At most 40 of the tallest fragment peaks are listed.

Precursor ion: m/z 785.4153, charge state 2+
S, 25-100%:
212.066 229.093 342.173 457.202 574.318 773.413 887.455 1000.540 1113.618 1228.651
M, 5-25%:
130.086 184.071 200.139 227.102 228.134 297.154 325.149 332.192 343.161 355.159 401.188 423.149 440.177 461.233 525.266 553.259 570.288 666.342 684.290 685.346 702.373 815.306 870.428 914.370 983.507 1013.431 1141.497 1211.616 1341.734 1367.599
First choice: NNIDLLNAQLENAK
Match confidence: very high, 99%
Modifications: none; Elemental formula: C66H112N20O24; Theoretical neutral mass: 1568.8158 Da; Backbone bonds with an ion: 10 of 13; Order not shown by the fragments: N12-K14
Peak labels:
m/z 130.09: y1-NH3
m/z 200.14: y2-H2O
m/z 212.07: b2-NH3
m/z 228.13: internal NI
m/z 229.09: b2
m/z 325.15: b3-NH3
m/z 332.19: y3
m/z 342.17: b3
m/z 343.16: internal NID
m/z 440.18: b4-NH3
m/z 457.20: b4
m/z 461.23: y4
m/z 553.26: b5-NH3
m/z 570.29: b5
m/z 574.32: y5
m/z 666.34: b6-NH3
m/z 685.35: y6-NH3
m/z 702.37: y6
m/z 773.41: y7
m/z 870.43: y8-NH3
m/z 887.46: y8
m/z 983.51: y9-NH3
m/z 1000.54: y9
m/z 1113.62: y10
m/z 1211.62: y11-NH3
m/z 1228.65: y11
m/z 1341.73: y12

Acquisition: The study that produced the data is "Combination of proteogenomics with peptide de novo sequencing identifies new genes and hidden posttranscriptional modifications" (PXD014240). Material from Sordaria macrospora was analysed. Sample conditions: strain: R19027 (wild type); genotype: wild type; genome: PRJNA391581; material: mycelium; time: 7 days; medium: BMM liquid medium; method: trypsin digestion, pH 8. Protease for the digest: trypsin.